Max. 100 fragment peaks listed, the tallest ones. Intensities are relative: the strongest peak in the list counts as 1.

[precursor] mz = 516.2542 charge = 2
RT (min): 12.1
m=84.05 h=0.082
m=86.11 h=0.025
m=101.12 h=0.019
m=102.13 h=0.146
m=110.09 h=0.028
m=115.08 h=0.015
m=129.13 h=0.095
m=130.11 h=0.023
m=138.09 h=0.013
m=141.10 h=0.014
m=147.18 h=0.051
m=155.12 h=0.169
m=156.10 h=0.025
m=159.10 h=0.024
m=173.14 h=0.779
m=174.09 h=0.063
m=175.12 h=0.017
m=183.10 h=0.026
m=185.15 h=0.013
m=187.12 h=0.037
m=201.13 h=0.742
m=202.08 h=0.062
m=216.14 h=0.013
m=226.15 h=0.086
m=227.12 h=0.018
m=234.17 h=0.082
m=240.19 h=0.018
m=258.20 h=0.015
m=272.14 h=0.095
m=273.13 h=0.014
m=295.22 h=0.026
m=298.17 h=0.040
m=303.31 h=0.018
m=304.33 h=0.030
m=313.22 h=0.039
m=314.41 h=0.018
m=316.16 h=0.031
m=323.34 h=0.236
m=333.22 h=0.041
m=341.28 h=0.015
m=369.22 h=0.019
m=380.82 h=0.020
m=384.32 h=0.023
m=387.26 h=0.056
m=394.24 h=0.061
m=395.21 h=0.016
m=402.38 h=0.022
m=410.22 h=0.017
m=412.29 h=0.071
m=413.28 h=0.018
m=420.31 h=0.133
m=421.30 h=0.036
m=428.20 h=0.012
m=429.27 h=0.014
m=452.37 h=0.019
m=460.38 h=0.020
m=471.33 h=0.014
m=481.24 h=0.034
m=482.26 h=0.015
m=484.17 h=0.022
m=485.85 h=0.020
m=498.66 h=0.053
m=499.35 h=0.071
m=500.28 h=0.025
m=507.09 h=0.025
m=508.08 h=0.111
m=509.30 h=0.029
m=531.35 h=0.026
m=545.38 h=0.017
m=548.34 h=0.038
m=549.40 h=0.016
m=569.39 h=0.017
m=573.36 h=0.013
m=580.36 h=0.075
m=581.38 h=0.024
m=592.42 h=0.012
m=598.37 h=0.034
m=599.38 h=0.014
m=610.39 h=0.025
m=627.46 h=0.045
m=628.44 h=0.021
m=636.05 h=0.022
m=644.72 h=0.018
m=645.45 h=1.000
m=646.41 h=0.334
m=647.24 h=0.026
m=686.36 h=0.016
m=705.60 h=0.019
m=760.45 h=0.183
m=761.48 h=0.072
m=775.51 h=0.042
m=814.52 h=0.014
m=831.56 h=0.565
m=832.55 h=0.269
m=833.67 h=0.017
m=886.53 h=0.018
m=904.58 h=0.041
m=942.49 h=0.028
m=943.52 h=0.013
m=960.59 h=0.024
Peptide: AEADPQSVSK
How sure: 0.99
Molecular formula: C42H70N12O18
Theoretical neutral mass: 1030.4931 Da
Error: +0.7 ppm
From protein: Glycerophosphodiester phosphodiesterase family protein (TGME49_256090, S8F6R9)
Residues: 178-187
Measured neutral mass: 1030.494 Da
Peaks accounted for: y1-H2O+ 129.13 | y1+ 147.18 | a2+ 173.14 | b2-H2O+ 183.10 | b2+ 201.13 | y2+ 234.17 | b3+ 272.14 | y3-NH3+ 316.16 | y6++ 323.34 | y3+ 333.22 | b4+ 387.26 | y4-H2O+ 402.38 | y4+ 420.31 | y4+ M+1 421.30 | b5+ 484.17 | parent-NH3++ 508.08 | y5-NH3+ 531.35 | y5+ 548.34 | y5+ M+1 549.40 | y6-H2O+ 627.46 | y6+ 645.45 | y6+ M+1 646.41 | y7+ 760.45 | y7+ M+1 761.48 | y8+ 831.56 | y8+ M+1 832.55 | y9-H2O+ 942.49 | y9+ 960.59

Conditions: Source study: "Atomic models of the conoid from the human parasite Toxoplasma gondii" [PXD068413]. The sample comes from Toxoplasma gondii. The protein sample was treated with trypsin for digestion. The data come from Orbitrap Eclipse. Low-resolution MS/MS; allow 0.5 m/z on fragment masses.